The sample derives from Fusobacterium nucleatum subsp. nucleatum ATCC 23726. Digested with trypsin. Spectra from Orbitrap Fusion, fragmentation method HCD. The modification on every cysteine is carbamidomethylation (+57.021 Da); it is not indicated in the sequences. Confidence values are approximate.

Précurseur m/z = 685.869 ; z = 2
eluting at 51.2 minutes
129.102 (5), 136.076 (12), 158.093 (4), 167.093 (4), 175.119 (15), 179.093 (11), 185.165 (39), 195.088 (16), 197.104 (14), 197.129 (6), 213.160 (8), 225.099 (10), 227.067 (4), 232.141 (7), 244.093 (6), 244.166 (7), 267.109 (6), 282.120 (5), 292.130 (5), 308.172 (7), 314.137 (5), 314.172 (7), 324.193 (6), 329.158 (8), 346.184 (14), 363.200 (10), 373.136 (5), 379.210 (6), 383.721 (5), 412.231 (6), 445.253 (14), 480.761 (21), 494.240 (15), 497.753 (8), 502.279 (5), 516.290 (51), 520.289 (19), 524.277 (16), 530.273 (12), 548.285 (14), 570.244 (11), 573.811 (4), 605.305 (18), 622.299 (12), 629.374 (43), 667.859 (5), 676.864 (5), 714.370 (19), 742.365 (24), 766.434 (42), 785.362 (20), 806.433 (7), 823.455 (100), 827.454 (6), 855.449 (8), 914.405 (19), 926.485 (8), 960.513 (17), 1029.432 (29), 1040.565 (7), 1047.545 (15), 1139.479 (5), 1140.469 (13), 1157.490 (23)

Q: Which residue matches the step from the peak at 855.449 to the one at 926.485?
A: The residue matching the gap of 71.036 is alanine (A), residue mass 71.037.

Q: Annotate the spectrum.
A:
mz,ion
175.119,y_1 +R
232.141,y_2 +G
346.184,y_3 +N
445.253,y_4 +V
516.290,y_5 +A
629.374,y_6 +I
766.434,y_7 +H
383.721,y_7++
823.455,y_8 +G
412.231,y_8++
960.513,y_9 +H
480.761,y_9++
1047.545,y_10 +S
524.277,y_10++
573.811,y_11++ +V
324.193,b_3 +[Gln->pyro-Glu]-QIV
548.285,b_5 +SH
605.305,b_6 +G
742.365,b_7 +H
855.449,b_8 +I
926.485,b_9 +A
158.093,y_1-NH3
329.158,y_3-NH3
806.433,y_8-NH3
530.273,b_5-H2O
197.129,a_2
520.289,a_5
714.370,a_7
827.454,a_8
676.864,precursor-H2O++
167.093,HG-CO internal
195.088,HG internal
197.104,SH-CO internal
225.099,SH internal
282.120,SHG internal
308.172,GHI internal
379.210,GHIA internal

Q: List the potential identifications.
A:
1. [Gln->pyro-Glu]-QIVSHGHIAVNGR | confident
Likely co-fragmented peptide: VIQDEYQMSTR (2+, m/z 685.32): b_2 213.160, y_3 363.200, y_4 494.240, y_5 622.299, y_6 785.362, y_7 914.405, y_8 1029.432, y_9 1157.490